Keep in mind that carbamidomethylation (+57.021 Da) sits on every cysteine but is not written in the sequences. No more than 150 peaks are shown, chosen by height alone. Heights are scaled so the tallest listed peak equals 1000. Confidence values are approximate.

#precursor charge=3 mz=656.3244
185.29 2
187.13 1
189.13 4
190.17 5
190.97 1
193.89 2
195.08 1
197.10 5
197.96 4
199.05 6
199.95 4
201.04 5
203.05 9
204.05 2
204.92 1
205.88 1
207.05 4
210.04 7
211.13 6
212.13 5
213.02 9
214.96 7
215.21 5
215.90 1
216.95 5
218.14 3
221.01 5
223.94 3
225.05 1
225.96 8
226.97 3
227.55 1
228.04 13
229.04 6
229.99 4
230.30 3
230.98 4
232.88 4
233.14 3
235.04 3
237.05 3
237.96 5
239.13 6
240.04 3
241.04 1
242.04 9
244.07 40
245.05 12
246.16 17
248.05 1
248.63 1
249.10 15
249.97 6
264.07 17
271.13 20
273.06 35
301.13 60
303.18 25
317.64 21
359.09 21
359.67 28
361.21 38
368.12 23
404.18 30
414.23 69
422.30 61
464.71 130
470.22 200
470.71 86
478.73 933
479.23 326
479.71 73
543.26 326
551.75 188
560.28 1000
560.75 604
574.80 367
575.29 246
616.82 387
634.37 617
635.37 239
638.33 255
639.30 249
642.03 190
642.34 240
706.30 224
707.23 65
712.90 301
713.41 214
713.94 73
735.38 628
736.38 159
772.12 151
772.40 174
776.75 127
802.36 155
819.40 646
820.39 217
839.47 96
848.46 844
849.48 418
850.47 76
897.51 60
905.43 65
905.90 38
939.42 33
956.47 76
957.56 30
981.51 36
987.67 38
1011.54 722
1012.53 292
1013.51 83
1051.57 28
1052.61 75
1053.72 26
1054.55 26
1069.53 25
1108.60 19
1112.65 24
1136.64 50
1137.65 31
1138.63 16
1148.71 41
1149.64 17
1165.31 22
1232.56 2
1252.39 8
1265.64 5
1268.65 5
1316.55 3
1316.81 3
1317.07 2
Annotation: 560.28 -> b8++ | 478.73 -> b7++ | 848.46 -> y7 | 1011.54 -> y8 | 819.40 -> b6 | 735.38 -> y6 | 634.37 -> y5 | 849.48 -> y7 isotope | 616.82 -> b9++ | 574.80 -> y9++ | 543.26 -> b4 | 712.90 -> y11++ | 1012.53 -> y8 isotope | 635.37 -> y5 isotope | 706.30 -> b5 | 820.39 -> b6 isotope | 736.38 -> y6 isotope | 802.36 -> b6-NH3 | 956.47 -> b7 | 707.23 -> b5 isotope | 1148.71 -> y9 | 244.07 -> y2-H2O | 939.42 -> b7-NH3 | 957.56 -> b7 isotope | 303.18 -> a2 | 317.64 -> y5++ | 1149.64 -> y9 isotope
Candidate: [+43.0058]-RMPDYIHYITPQFSR (35%)
Observed mass: 1965.951 Da

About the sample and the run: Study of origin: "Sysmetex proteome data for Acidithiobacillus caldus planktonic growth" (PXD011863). The sample was sourced from Acidithiobacillus caldus. The sample: material: planktonic cells. The peptides result from digestion with trypsin. For these measurements the instrument was LTQ Orbitrap Elite. Low-resolution MS/MS; allow 0.5 m/z on fragment masses.